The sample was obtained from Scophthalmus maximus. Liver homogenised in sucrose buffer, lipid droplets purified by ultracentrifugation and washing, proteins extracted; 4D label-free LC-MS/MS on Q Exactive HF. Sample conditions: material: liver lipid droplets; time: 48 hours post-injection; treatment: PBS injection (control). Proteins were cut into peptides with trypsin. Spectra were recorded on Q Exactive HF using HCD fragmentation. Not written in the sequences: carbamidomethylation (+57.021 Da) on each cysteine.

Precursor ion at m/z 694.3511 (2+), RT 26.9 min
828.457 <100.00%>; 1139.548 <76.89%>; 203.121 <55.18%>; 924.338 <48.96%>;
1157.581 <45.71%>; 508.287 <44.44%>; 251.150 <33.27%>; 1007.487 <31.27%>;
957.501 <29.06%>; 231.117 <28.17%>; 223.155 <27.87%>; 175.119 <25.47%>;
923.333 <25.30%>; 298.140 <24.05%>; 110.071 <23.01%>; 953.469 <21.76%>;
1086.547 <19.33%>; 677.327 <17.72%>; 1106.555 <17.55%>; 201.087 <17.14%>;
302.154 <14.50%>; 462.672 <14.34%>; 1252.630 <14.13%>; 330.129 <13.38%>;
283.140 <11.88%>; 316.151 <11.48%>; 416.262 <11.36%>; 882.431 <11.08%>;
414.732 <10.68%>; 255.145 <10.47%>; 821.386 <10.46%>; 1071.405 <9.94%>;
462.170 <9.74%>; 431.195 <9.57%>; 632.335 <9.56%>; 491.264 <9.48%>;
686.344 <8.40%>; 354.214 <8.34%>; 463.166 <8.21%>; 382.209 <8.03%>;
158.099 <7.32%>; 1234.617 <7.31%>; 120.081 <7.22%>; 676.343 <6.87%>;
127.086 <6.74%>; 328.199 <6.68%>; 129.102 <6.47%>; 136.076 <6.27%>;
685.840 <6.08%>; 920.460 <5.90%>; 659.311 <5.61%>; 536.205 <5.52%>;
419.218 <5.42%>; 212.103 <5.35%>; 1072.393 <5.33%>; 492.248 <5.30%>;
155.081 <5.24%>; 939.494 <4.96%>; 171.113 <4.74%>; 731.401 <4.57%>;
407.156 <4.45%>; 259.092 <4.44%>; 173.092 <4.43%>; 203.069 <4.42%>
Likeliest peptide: MVAEEPVTDIGAR [0.99]
PTMs: none
Chemical formula: C58H98N16O21S
Theoretical neutral mass: 1386.6813 Da
Mass error: +4.6 ppm
Order not fixed by the main ion series: M1-V2, T8-D9, I10-A12
Assignments:
- 175.119: y1
- 416.262: y4
- 632.335: y6
- 731.401: y7
- 828.457: y8
- 414.732: y8^2
- 957.501: y9
- 1086.547: y10
- 1157.581: y11
- 231.117: b2
- 302.154: b3
- 431.195: b4
- 939.494: y9-H2O
- 203.121: a2
- 685.840: p-NH3^2
- 171.113: internal-VA
- 173.092: internal-AE-CO
- 201.087: internal-AE
- 259.092: internal-EE
- 298.140: internal-VTD-H2O
- 316.151: internal-VTD
- 330.129: internal-AEE
- 686.344: p-NH3^2 M+1